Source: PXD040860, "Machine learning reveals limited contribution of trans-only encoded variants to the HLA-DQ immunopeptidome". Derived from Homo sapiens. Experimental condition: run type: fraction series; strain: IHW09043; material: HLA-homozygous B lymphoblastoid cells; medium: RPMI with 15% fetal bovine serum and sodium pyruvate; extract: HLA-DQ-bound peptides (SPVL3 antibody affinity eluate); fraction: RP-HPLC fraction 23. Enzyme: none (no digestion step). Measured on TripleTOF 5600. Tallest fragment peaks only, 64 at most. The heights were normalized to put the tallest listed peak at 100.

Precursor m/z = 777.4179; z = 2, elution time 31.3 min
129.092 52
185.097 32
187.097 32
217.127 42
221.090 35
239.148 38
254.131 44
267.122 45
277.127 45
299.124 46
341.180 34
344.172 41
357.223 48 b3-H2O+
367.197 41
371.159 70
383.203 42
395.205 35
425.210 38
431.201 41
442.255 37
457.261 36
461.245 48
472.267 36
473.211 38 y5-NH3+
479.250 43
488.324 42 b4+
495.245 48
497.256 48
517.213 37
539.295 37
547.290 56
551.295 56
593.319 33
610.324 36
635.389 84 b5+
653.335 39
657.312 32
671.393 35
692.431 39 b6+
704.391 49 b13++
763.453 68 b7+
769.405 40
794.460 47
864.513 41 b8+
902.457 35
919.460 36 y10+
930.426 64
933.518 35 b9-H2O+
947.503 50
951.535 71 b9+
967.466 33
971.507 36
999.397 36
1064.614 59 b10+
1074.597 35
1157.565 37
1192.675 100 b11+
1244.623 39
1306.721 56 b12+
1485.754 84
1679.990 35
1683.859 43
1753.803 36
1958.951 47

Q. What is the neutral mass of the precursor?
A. 1552.821 Da, the result of (m/z minus 1.00728) times 2.

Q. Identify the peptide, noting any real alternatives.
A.
1) KFVIFGATSLQNTGA | 0.99